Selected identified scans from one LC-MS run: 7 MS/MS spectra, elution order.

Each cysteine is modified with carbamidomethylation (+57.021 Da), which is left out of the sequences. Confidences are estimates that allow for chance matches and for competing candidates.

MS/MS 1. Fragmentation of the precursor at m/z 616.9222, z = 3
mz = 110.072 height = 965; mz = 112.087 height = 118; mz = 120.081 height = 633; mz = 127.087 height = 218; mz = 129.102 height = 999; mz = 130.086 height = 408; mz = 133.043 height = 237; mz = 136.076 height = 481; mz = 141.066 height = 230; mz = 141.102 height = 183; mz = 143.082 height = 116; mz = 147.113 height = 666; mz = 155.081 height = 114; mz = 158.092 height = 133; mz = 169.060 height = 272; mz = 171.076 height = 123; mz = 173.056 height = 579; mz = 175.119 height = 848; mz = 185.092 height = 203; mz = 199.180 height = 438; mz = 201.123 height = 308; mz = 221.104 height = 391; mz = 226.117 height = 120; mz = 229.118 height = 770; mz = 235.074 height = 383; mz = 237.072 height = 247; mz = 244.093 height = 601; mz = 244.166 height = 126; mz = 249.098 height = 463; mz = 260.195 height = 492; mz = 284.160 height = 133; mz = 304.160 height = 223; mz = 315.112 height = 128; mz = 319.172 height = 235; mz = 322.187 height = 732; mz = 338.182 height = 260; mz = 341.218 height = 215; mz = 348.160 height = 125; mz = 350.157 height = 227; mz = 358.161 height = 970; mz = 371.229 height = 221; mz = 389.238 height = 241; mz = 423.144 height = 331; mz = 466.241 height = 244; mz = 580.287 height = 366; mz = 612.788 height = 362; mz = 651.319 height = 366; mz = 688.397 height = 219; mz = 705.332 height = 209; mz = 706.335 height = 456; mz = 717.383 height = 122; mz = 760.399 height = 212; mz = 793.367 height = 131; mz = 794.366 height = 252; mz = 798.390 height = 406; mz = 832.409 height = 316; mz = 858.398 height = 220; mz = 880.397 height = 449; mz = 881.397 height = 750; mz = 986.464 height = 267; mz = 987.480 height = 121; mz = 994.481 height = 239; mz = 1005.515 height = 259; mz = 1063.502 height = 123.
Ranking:
1. EHDDNHDSTFANFGSR, 0.90
PTMs: none
Intensity explained: 24%
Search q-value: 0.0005
Source protein: Uncharacterized protein (PTTT1_LOCUS14864, A0A8J9X570)
Residues: 142-157
Precursor neutral mass: 1847.745 Da
Annotation:
mz = 110.072 height = 965 ann = imm. H; mz = 112.087 height = 118 ann = imm. R-NH3; mz = 120.081 height = 633 ann = imm. F; mz = 127.087 height = 218 ann = ?; mz = 129.102 height = 999 ann = ?; mz = 130.086 height = 408 ann = ?; mz = 133.043 height = 237 ann = ?; mz = 136.076 height = 481 ann = ?; mz = 141.066 height = 230 ann = ?; mz = 141.102 height = 183 ann = ?; mz = 143.082 height = 116 ann = ?; mz = 147.113 height = 666 ann = ?; mz = 155.081 height = 114 ann = ?; mz = 158.092 height = 133 ann = y1-NH3; mz = 169.060 height = 272 ann = ?; mz = 171.076 height = 123 ann = ?; mz = 173.056 height = 579 ann = ?; mz = 175.119 height = 848 ann = y1; mz = 185.092 height = 203 ann = ?; mz = 199.180 height = 438 ann = ?; mz = 201.123 height = 308 ann = ?; mz = 221.104 height = 391 ann = ?; mz = 226.117 height = 120 ann = ?; mz = 229.118 height = 770 ann = ?; mz = 235.074 height = 383 ann = ?; mz = 237.072 height = 247 ann = ?; mz = 244.093 height = 601 ann = ?; mz = 244.166 height = 126 ann = ?; mz = 249.098 height = 463 ann = b2-H2O; mz = 260.195 height = 492 ann = ?; mz = 284.160 height = 133 ann = ?; mz = 304.160 height = 223 ann = ?; mz = 315.112 height = 128 ann = ?; mz = 319.172 height = 235 ann = y3; mz = 322.187 height = 732 ann = ?; mz = 338.182 height = 260 ann = ?; mz = 341.218 height = 215 ann = ?; mz = 348.160 height = 125 ann = ?; mz = 350.157 height = 227 ann = ?; mz = 358.161 height = 970 ann = ?; mz = 371.229 height = 221 ann = ?; mz = 389.238 height = 241 ann = ?; mz = 423.144 height = 331 ann = b7-H2O^2; mz = 466.241 height = 244 ann = y4; mz = 580.287 height = 366 ann = y5; mz = 612.788 height = 362 ann = ?; mz = 651.319 height = 366 ann = y6; mz = 688.397 height = 219 ann = ?; mz = 705.332 height = 209 ann = ?; mz = 706.335 height = 456 ann = ?; mz = 717.383 height = 122 ann = ?; mz = 760.399 height = 212 ann = ?; mz = 793.367 height = 131 ann = ?; mz = 794.366 height = 252 ann = ?; mz = 798.390 height = 406 ann = y7; mz = 832.409 height = 316 ann = ?; mz = 858.398 height = 220 ann = ?; mz = 880.397 height = 449 ann = ?; mz = 881.397 height = 750 ann = ?; mz = 986.464 height = 267 ann = y9; mz = 987.480 height = 121 ann = ?; mz = 994.481 height = 239 ann = ?; mz = 1005.515 height = 259 ann = ?; mz = 1063.502 height = 123 ann = ?.

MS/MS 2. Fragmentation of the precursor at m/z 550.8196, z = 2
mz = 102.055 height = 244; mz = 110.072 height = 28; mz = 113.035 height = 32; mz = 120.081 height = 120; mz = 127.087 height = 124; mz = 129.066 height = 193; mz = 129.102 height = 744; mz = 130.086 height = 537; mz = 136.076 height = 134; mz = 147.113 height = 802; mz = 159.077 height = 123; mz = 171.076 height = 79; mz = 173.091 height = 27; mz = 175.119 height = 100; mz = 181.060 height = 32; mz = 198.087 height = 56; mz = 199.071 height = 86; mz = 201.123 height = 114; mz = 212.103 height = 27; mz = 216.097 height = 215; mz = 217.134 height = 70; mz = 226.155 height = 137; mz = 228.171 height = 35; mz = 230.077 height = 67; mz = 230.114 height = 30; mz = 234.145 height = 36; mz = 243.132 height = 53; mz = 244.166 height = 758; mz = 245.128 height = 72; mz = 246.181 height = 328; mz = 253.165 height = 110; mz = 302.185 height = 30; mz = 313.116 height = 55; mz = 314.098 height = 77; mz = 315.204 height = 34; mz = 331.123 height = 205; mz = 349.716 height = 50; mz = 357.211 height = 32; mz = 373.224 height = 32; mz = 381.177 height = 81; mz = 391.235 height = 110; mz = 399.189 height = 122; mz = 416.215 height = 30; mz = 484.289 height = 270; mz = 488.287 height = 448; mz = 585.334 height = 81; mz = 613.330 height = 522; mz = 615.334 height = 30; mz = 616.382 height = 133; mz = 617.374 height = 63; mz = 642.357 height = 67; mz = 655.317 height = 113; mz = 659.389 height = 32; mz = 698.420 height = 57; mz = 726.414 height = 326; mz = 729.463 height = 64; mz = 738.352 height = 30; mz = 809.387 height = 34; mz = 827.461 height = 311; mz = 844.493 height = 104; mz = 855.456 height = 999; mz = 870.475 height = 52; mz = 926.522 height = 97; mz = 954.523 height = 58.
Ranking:
1. LRVDEIEVK, 0.99
PTMs: none
Intensity explained: 53%
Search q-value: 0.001
Source protein: Acetyl-coa carboxylase (ACC1, B7G7S4)
Residues: 1306-1314
Precursor neutral mass: 1099.625 Da
Annotation:
mz = 102.055 height = 244 ann = imm. E; mz = 110.072 height = 28 ann = ?; mz = 113.035 height = 32 ann = ?; mz = 120.081 height = 120 ann = ?; mz = 127.087 height = 124 ann = ?; mz = 129.066 height = 193 ann = ?; mz = 129.102 height = 744 ann = y1-H2O; mz = 130.086 height = 537 ann = y1-NH3; mz = 136.076 height = 134 ann = ?; mz = 147.113 height = 802 ann = y1; mz = 159.077 height = 123 ann = ?; mz = 171.076 height = 79 ann = ?; mz = 173.091 height = 27 ann = ?; mz = 175.119 height = 100 ann = ?; mz = 181.060 height = 32 ann = ?; mz = 198.087 height = 56 ann = ?; mz = 199.071 height = 86 ann = ?; mz = 201.123 height = 114 ann = ?; mz = 212.103 height = 27 ann = ?; mz = 216.097 height = 215 ann = ?; mz = 217.134 height = 70 ann = ?; mz = 226.155 height = 137 ann = ?; mz = 228.171 height = 35 ann = y2-H2O; mz = 230.077 height = 67 ann = ?; mz = 230.114 height = 30 ann = ?; mz = 234.145 height = 36 ann = ?; mz = 243.132 height = 53 ann = ?; mz = 244.166 height = 758 ann = ?; mz = 245.128 height = 72 ann = ?; mz = 246.181 height = 328 ann = y2; mz = 253.165 height = 110 ann = b2-NH3; mz = 302.185 height = 30 ann = ?; mz = 313.116 height = 55 ann = ?; mz = 314.098 height = 77 ann = ?; mz = 315.204 height = 34 ann = ?; mz = 331.123 height = 205 ann = ?; mz = 349.716 height = 50 ann = ?; mz = 357.211 height = 32 ann = y3-H2O; mz = 373.224 height = 32 ann = ?; mz = 381.177 height = 81 ann = ?; mz = 391.235 height = 110 ann = ?; mz = 399.189 height = 122 ann = ?; mz = 416.215 height = 30 ann = ?; mz = 484.289 height = 270 ann = b4; mz = 488.287 height = 448 ann = ?; mz = 585.334 height = 81 ann = a5; mz = 613.330 height = 522 ann = b5; mz = 615.334 height = 30 ann = ?; mz = 616.382 height = 133 ann = ?; mz = 617.374 height = 63 ann = ?; mz = 642.357 height = 67 ann = ?; mz = 655.317 height = 113 ann = ?; mz = 659.389 height = 32 ann = ?; mz = 698.420 height = 57 ann = a6; mz = 726.414 height = 326 ann = b6; mz = 729.463 height = 64 ann = ?; mz = 738.352 height = 30 ann = ?; mz = 809.387 height = 34 ann = ?; mz = 827.461 height = 311 ann = a7; mz = 844.493 height = 104 ann = ?; mz = 855.456 height = 999 ann = b7; mz = 870.475 height = 52 ann = ?; mz = 926.522 height = 97 ann = ?; mz = 954.523 height = 58 ann = b8.

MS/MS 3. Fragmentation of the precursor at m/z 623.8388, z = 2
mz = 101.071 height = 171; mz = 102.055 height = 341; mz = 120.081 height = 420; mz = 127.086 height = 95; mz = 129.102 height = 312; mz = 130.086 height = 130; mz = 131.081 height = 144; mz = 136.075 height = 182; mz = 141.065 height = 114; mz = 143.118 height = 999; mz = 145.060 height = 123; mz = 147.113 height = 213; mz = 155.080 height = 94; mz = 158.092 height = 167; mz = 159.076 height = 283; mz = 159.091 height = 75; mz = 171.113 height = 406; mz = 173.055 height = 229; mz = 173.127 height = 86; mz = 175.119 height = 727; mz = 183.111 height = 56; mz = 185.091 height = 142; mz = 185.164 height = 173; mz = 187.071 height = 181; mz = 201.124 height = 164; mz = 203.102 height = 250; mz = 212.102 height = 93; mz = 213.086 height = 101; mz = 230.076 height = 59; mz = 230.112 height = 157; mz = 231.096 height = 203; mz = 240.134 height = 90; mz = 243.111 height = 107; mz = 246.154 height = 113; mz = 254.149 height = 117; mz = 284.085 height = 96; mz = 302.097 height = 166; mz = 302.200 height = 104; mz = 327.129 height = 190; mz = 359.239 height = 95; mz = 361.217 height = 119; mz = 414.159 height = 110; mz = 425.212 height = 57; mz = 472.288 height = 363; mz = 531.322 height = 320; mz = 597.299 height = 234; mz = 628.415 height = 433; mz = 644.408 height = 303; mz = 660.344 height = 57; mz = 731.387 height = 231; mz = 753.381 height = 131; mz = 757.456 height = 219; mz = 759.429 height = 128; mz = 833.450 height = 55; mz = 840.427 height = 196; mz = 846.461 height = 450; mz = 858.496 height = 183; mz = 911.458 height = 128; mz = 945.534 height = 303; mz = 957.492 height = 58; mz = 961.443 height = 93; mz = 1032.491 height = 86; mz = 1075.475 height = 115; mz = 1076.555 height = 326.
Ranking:
1. AVTESDLGLSVR, 0.90
PTMs: none
Intensity explained: 35%
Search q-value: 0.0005
Source protein: Uncharacterized protein (PTTT1_LOCUS7509, A0A8J9X1S8)
Residues: 89-100
Precursor neutral mass: 1245.663 Da
Annotation:
mz = 101.071 height = 171 ann = ?; mz = 102.055 height = 341 ann = imm. E; mz = 120.081 height = 420 ann = ?; mz = 127.086 height = 95 ann = ?; mz = 129.102 height = 312 ann = ?; mz = 130.086 height = 130 ann = ?; mz = 131.081 height = 144 ann = ?; mz = 136.075 height = 182 ann = ?; mz = 141.065 height = 114 ann = ?; mz = 143.118 height = 999 ann = a2; mz = 145.060 height = 123 ann = ?; mz = 147.113 height = 213 ann = ?; mz = 155.080 height = 94 ann = ?; mz = 158.092 height = 167 ann = y1-NH3; mz = 159.076 height = 283 ann = ?; mz = 159.091 height = 75 ann = ?; mz = 171.113 height = 406 ann = b2; mz = 173.055 height = 229 ann = ?; mz = 173.127 height = 86 ann = ?; mz = 175.119 height = 727 ann = y1; mz = 183.111 height = 56 ann = ?; mz = 185.091 height = 142 ann = ?; mz = 185.164 height = 173 ann = ?; mz = 187.071 height = 181 ann = ?; mz = 201.124 height = 164 ann = ?; mz = 203.102 height = 250 ann = ?; mz = 212.102 height = 93 ann = ?; mz = 213.086 height = 101 ann = ?; mz = 230.076 height = 59 ann = ?; mz = 230.112 height = 157 ann = ?; mz = 231.096 height = 203 ann = ?; mz = 240.134 height = 90 ann = ?; mz = 243.111 height = 107 ann = ?; mz = 246.154 height = 113 ann = ?; mz = 254.149 height = 117 ann = b3-H2O; mz = 284.085 height = 96 ann = ?; mz = 302.097 height = 166 ann = ?; mz = 302.200 height = 104 ann = ?; mz = 327.129 height = 190 ann = ?; mz = 359.239 height = 95 ann = ?; mz = 361.217 height = 119 ann = y3; mz = 414.159 height = 110 ann = ?; mz = 425.212 height = 57 ann = ?; mz = 472.288 height = 363 ann = ?; mz = 531.322 height = 320 ann = y5; mz = 597.299 height = 234 ann = ?; mz = 628.415 height = 433 ann = ?; mz = 644.408 height = 303 ann = y6; mz = 660.344 height = 57 ann = ?; mz = 731.387 height = 231 ann = ?; mz = 753.381 height = 131 ann = ?; mz = 757.456 height = 219 ann = ?; mz = 759.429 height = 128 ann = y7; mz = 833.450 height = 55 ann = ?; mz = 840.427 height = 196 ann = ?; mz = 846.461 height = 450 ann = y8; mz = 858.496 height = 183 ann = ?; mz = 911.458 height = 128 ann = ?; mz = 945.534 height = 303 ann = ?; mz = 957.492 height = 58 ann = y9-H2O; mz = 961.443 height = 93 ann = ?; mz = 1032.491 height = 86 ann = ?; mz = 1075.475 height = 115 ann = ?; mz = 1076.555 height = 326 ann = y10.

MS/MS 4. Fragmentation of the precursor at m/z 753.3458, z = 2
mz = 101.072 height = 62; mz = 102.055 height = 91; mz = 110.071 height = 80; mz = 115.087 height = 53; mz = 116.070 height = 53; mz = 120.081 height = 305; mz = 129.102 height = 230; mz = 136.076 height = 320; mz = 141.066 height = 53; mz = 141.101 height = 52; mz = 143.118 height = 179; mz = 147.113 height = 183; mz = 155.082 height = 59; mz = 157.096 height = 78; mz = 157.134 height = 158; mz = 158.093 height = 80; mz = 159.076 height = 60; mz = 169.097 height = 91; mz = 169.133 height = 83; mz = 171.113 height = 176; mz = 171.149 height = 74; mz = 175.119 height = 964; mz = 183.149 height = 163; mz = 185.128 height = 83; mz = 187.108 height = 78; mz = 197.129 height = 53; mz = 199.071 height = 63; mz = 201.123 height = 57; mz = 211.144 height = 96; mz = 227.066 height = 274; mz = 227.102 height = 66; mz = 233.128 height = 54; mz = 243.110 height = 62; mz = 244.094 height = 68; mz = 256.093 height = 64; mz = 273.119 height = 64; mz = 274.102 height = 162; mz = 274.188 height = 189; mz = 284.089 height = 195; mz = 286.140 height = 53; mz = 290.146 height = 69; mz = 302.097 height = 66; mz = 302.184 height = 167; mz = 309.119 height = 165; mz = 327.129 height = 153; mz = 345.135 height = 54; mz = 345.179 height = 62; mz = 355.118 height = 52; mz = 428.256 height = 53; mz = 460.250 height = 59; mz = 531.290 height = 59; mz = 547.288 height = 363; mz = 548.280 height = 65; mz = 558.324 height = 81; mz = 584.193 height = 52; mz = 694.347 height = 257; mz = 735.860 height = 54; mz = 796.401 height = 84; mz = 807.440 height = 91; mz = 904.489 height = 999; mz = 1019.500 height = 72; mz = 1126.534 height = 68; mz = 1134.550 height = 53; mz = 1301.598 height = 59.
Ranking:
1. EDGANDPLFSAVDR, 0.99
PTMs: none
Intensity explained: 61%
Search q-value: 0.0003
Source protein: EndoU domain-containing protein (PTTT1_LOCUS37023, A0A8J9T8U9)
Residues: 8-21
Precursor neutral mass: 1504.677 Da
Annotation:
mz = 101.072 height = 62 ann = ?; mz = 102.055 height = 91 ann = a1; mz = 110.071 height = 80 ann = ?; mz = 115.087 height = 53 ann = ?; mz = 116.070 height = 53 ann = ?; mz = 120.081 height = 305 ann = imm. F; mz = 129.102 height = 230 ann = ?; mz = 136.076 height = 320 ann = ?; mz = 141.066 height = 53 ann = SA-H2O internal; mz = 141.101 height = 52 ann = ?; mz = 143.118 height = 179 ann = AV-CO internal; mz = 147.113 height = 183 ann = ?; mz = 155.082 height = 59 ann = ?; mz = 157.096 height = 78 ann = ?; mz = 157.134 height = 158 ann = ?; mz = 158.093 height = 80 ann = y1-NH3; mz = 159.076 height = 60 ann = SA internal; mz = 169.097 height = 91 ann = ?; mz = 169.133 height = 83 ann = ?; mz = 171.113 height = 176 ann = AV internal; mz = 171.149 height = 74 ann = ?; mz = 175.119 height = 964 ann = y1; mz = 183.149 height = 163 ann = PL-CO internal; mz = 185.128 height = 83 ann = ?; mz = 187.108 height = 78 ann = ?; mz = 197.129 height = 53 ann = ?; mz = 199.071 height = 63 ann = ?; mz = 201.123 height = 57 ann = ?; mz = 211.144 height = 96 ann = PL internal; mz = 227.066 height = 274 ann = b2-H2O; mz = 227.102 height = 66 ann = ?; mz = 233.128 height = 54 ann = ?; mz = 243.110 height = 62 ann = GAN internal; mz = 244.094 height = 68 ann = DGA internal; mz = 256.093 height = 64 ann = ?; mz = 273.119 height = 64 ann = y2-NH3; mz = 274.102 height = 162 ann = a3; mz = 274.188 height = 189 ann = ?; mz = 284.089 height = 195 ann = b3-H2O; mz = 286.140 height = 53 ann = AVD internal; mz = 290.146 height = 69 ann = y2; mz = 302.097 height = 66 ann = b3; mz = 302.184 height = 167 ann = ?; mz = 309.119 height = 165 ann = ?; mz = 327.129 height = 153 ann = NDP internal; mz = 345.135 height = 54 ann = ?; mz = 345.179 height = 62 ann = ?; mz = 355.118 height = 52 ann = b4-H2O; mz = 428.256 height = 53 ann = ?; mz = 460.250 height = 59 ann = y4; mz = 531.290 height = 59 ann = ?; mz = 547.288 height = 363 ann = y5; mz = 548.280 height = 65 ann = ?; mz = 558.324 height = 81 ann = ?; mz = 584.193 height = 52 ann = b6-H2O; mz = 694.347 height = 257 ann = y6; mz = 735.860 height = 54 ann = ?; mz = 796.401 height = 84 ann = ?; mz = 807.440 height = 91 ann = y7; mz = 904.489 height = 999 ann = y8; mz = 1019.500 height = 72 ann = y9; mz = 1126.534 height = 68 ann = ?; mz = 1134.550 height = 53 ann = ?; mz = 1301.598 height = 59 ann = ?.

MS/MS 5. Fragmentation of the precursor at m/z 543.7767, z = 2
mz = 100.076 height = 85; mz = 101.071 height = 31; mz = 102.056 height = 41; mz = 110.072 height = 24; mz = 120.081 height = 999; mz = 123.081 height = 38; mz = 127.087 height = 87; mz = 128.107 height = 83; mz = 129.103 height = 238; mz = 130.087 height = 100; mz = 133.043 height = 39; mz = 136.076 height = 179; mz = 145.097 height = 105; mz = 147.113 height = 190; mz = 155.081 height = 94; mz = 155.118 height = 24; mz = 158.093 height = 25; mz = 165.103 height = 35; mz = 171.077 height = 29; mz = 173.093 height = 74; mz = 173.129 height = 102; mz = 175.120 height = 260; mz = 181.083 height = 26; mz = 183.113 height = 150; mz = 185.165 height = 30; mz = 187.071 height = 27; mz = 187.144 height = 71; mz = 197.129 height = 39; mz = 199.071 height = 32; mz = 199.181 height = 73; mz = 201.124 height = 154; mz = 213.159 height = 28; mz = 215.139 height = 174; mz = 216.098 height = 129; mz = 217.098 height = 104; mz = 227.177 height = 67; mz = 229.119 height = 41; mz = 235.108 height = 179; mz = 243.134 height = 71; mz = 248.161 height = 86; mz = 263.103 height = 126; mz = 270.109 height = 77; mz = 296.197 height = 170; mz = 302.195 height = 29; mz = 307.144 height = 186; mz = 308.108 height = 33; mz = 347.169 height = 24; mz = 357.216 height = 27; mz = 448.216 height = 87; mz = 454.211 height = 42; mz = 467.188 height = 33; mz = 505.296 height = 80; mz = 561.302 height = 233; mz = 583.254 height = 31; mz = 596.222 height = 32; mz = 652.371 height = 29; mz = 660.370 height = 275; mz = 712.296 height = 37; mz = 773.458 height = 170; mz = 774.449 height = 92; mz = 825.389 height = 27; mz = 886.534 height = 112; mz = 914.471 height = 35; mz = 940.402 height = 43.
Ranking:
1. ATDFFGSLTK, 0.99
PTMs: none
Intensity explained: 33%
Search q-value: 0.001
Source protein: Uncharacterized protein (PHATRDRAFT_43563, B7FSN4)
Residues: 146-155
Precursor neutral mass: 1085.539 Da
Annotation:
mz = 100.076 height = 85 ann = ?; mz = 101.071 height = 31 ann = ?; mz = 102.056 height = 41 ann = ?; mz = 110.072 height = 24 ann = ?; mz = 120.081 height = 999 ann = imm. F; mz = 123.081 height = 38 ann = ?; mz = 127.087 height = 87 ann = ?; mz = 128.107 height = 83 ann = ?; mz = 129.103 height = 238 ann = y1-H2O; mz = 130.087 height = 100 ann = y1-NH3; mz = 133.043 height = 39 ann = ?; mz = 136.076 height = 179 ann = ?; mz = 145.097 height = 105 ann = a2; mz = 147.113 height = 190 ann = y1; mz = 155.081 height = 94 ann = b2-H2O; mz = 155.118 height = 24 ann = ?; mz = 158.093 height = 25 ann = ?; mz = 165.103 height = 35 ann = ?; mz = 171.077 height = 29 ann = ?; mz = 173.093 height = 74 ann = b2; mz = 173.129 height = 102 ann = ?; mz = 175.120 height = 260 ann = ?; mz = 181.083 height = 26 ann = ?; mz = 183.113 height = 150 ann = ?; mz = 185.165 height = 30 ann = ?; mz = 187.071 height = 27 ann = ?; mz = 187.144 height = 71 ann = ?; mz = 197.129 height = 39 ann = ?; mz = 199.071 height = 32 ann = ?; mz = 199.181 height = 73 ann = ?; mz = 201.124 height = 154 ann = ?; mz = 213.159 height = 28 ann = ?; mz = 215.139 height = 174 ann = ?; mz = 216.098 height = 129 ann = ?; mz = 217.098 height = 104 ann = ?; mz = 227.177 height = 67 ann = ?; mz = 229.119 height = 41 ann = ?; mz = 235.108 height = 179 ann = ?; mz = 243.134 height = 71 ann = ?; mz = 248.161 height = 86 ann = y2; mz = 263.103 height = 126 ann = ?; mz = 270.109 height = 77 ann = b3-H2O; mz = 296.197 height = 170 ann = ?; mz = 302.195 height = 29 ann = ?; mz = 307.144 height = 186 ann = ?; mz = 308.108 height = 33 ann = ?; mz = 347.169 height = 24 ann = ?; mz = 357.216 height = 27 ann = ?; mz = 448.216 height = 87 ann = ?; mz = 454.211 height = 42 ann = ?; mz = 467.188 height = 33 ann = ?; mz = 505.296 height = 80 ann = y5; mz = 561.302 height = 233 ann = ?; mz = 583.254 height = 31 ann = ?; mz = 596.222 height = 32 ann = ?; mz = 652.371 height = 29 ann = y6; mz = 660.370 height = 275 ann = ?; mz = 712.296 height = 37 ann = ?; mz = 773.458 height = 170 ann = ?; mz = 774.449 height = 92 ann = ?; mz = 825.389 height = 27 ann = ?; mz = 886.534 height = 112 ann = ?; mz = 914.471 height = 35 ann = y8; mz = 940.402 height = 43 ann = ?.

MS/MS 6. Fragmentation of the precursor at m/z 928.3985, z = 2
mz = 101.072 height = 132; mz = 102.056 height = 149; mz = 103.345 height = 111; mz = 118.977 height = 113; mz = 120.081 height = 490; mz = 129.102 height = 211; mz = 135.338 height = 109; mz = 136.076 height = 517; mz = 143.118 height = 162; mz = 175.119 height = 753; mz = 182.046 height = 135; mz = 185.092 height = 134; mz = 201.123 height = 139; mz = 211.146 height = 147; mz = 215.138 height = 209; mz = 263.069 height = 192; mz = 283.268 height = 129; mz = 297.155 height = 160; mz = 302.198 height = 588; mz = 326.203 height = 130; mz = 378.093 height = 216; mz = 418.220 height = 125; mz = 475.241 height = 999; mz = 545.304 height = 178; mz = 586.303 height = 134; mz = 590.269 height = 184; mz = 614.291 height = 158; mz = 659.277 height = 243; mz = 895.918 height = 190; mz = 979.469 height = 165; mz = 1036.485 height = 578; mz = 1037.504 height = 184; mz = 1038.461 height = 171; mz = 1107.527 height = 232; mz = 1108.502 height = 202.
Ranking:
1. EIDM(ox)DEAGFELDGWGR, 0.90
PTMs: oxidation on M4
Intensity explained: 47%
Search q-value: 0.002
Source protein: Endoplasmic reticulum oxidoreductin 1 (PTTT1_LOCUS38371, A0A8J9X520)
Residues: 7-22
Precursor neutral mass: 1854.782 Da
Annotation:
mz = 101.072 height = 132 ann = ?; mz = 102.056 height = 149 ann = a1; mz = 103.345 height = 111 ann = ?; mz = 118.977 height = 113 ann = ?; mz = 120.081 height = 490 ann = imm. F; mz = 129.102 height = 211 ann = ?; mz = 135.338 height = 109 ann = ?; mz = 136.076 height = 517 ann = ?; mz = 143.118 height = 162 ann = ?; mz = 175.119 height = 753 ann = y1; mz = 182.046 height = 135 ann = ?; mz = 185.092 height = 134 ann = ?; mz = 201.123 height = 139 ann = ?; mz = 211.146 height = 147 ann = ?; mz = 215.138 height = 209 ann = a2; mz = 263.069 height = 192 ann = DM(ox) internal; mz = 283.268 height = 129 ann = ?; mz = 297.155 height = 160 ann = ?; mz = 302.198 height = 588 ann = ?; mz = 326.203 height = 130 ann = ?; mz = 378.093 height = 216 ann = ?; mz = 418.220 height = 125 ann = y3; mz = 475.241 height = 999 ann = y4; mz = 545.304 height = 178 ann = ?; mz = 586.303 height = 134 ann = ?; mz = 590.269 height = 184 ann = y5; mz = 614.291 height = 158 ann = ?; mz = 659.277 height = 243 ann = ?; mz = 895.918 height = 190 ann = ?; mz = 979.469 height = 165 ann = y8; mz = 1036.485 height = 578 ann = y9; mz = 1037.504 height = 184 ann = ?; mz = 1038.461 height = 171 ann = ?; mz = 1107.527 height = 232 ann = y10; mz = 1108.502 height = 202 ann = ?.

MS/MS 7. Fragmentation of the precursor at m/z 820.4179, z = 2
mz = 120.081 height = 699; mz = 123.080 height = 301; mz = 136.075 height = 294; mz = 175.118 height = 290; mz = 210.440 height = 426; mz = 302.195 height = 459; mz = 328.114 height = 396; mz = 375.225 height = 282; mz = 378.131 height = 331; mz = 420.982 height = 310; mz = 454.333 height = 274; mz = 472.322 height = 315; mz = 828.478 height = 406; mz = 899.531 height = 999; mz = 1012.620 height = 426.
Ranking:
1. DNPDDALAQIDAILR, 0.90
PTMs: none
Intensity explained: 46%
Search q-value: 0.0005
Source protein: Uncharacterized protein (PTTT1_LOCUS18171, A0A8J9X3W9)
Residues: 172-186
Precursor neutral mass: 1638.821 Da
Annotation:
mz = 120.081 height = 699 ann = ?; mz = 123.080 height = 301 ann = ?; mz = 136.075 height = 294 ann = ?; mz = 175.118 height = 290 ann = y1; mz = 210.440 height = 426 ann = ?; mz = 302.195 height = 459 ann = ?; mz = 328.114 height = 396 ann = PDD internal; mz = 375.225 height = 282 ann = ?; mz = 378.131 height = 331 ann = ?; mz = 420.982 height = 310 ann = ?; mz = 454.333 height = 274 ann = ?; mz = 472.322 height = 315 ann = y4; mz = 828.478 height = 406 ann = y7; mz = 899.531 height = 999 ann = y8; mz = 1012.620 height = 426 ann = y9.

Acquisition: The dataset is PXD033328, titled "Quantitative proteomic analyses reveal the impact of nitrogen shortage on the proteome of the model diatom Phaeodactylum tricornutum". Sample origin: Phaeodactylum tricornutum. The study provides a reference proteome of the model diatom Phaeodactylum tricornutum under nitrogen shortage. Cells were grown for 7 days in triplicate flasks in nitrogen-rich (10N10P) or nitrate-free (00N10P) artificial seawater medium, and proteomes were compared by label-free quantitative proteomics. Experimental condition: strain: Pt1 CCMP2561; material: cells; time: 7 days. Enzyme used for proteolysis: trypsin. Instrument used: Q Exactive HF. Fragmentation used: HCD.